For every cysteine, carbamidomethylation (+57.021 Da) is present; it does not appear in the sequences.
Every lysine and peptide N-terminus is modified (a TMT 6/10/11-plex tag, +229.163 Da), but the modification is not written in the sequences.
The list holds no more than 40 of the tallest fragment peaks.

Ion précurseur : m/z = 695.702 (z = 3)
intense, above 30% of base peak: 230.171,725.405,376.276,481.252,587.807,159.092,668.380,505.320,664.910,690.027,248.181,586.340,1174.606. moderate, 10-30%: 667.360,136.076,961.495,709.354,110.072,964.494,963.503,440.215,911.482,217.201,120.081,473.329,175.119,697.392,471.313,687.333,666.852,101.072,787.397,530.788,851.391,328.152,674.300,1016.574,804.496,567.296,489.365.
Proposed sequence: RPFSEDVNWGYEK (prob. 0.99)
Mods: only the fixed ones
Bond coverage: 7 of 12
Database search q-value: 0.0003
Organism: Rattus norvegicus
Residues whose order the peaks leave open: R1-D6
Identified fragments: 120.081 = immonium F, 136.076 = immonium Y, 159.092 = immonium W, 230.171 = tag ion, 376.276 = y(1), 481.252 = b(6)(2+), 505.320 = y(2), 530.788 = b(7)(2+), 587.807 = b(8)(2+), 668.380 = y(3), 690.027 = parent-NH3(3+), 709.354 = b(10)(2+), 725.405 = y(4), 911.482 = y(5), 961.495 = b(6), 1174.606 = b(8)

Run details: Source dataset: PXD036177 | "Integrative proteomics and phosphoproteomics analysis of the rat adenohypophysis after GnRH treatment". Species of origin: Rattus norvegicus. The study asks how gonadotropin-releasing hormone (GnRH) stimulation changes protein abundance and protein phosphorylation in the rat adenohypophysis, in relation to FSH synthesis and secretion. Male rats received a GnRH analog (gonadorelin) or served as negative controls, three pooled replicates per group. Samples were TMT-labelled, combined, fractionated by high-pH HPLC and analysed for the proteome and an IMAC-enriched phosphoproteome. Sample details: material: adenohypophysis; multiplexed conditions: negative control and GnRH (gonadorelin) treated. The digesting enzyme was trypsin. The fragmentation method was HCD, and the measurements were made on Q Exactive HF.